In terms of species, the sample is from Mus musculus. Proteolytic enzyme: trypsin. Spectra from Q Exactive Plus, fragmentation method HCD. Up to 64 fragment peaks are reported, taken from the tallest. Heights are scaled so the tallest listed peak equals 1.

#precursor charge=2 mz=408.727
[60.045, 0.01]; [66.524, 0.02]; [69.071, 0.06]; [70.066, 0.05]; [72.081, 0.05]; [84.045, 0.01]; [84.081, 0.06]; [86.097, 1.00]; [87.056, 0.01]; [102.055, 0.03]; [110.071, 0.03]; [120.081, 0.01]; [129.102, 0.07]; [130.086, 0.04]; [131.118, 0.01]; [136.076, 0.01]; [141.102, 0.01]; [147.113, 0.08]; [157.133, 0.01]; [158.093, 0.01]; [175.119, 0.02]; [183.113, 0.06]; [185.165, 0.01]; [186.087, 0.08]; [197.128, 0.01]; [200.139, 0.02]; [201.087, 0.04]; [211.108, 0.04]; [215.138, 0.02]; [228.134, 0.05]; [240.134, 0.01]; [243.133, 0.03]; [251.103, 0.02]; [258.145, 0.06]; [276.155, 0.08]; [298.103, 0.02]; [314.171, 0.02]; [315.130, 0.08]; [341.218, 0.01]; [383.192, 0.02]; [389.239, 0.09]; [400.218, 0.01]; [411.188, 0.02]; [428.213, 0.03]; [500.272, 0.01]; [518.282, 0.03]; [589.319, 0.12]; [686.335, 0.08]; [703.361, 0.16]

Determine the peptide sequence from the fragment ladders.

The precursor ion at m/z 408.727 carries charge 2+, so its neutral mass is 815.439 Da.

From a start of water plus a proton (19.018), the y ions read from the C-terminal end:
y1 147.113: +128.095 = K
y2 276.155: +129.042 = E
y3 389.239: +113.084 = L/I
y4 518.282: +129.043 = E
y5 589.319: +71.037 = A
y6 703.361: +114.042 = N
Step from the last y ion to MH+: 113.09 = L/I

From a start of one proton (1.007), the b ions read from the N-terminal end:
b2 228.134: +227.127 = a gap, perhaps A + R, or L/I + N, or Q + V
b4 428.213: +200.079 = a gap, perhaps A + E
Going from the last b ion to the whole peptide (MH+ minus water): 370.22 = residues left unassigned

Match: INAEIEK, calculated mass 815.439 Da. The ladders do not distinguish L from I.

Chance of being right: 0.99
Interpreted peaks:
86.10	imm L/I
703.36	y6
589.32	y5
389.24	y3
276.16	y2
147.11	y1
686.34	y6-NH3
315.13	internal NAE
186.09	internal NA
129.10	y1-H2O
84.08	imm K-NH3
258.15	y2-H2O
228.13	b2
130.09	y1-NH3
211.11	b2-NH3
201.09	internal AE
518.28	y4
102.06	imm E
428.21	b4
243.13	internal EI
200.14	a2
314.17	internal AEI
411.19	b4-NH3
215.14	internal EI-CO
87.06	imm N
500.27	y4-H2O
84.05	imm E-H2O
400.22	a4
158.09	internal NA-CO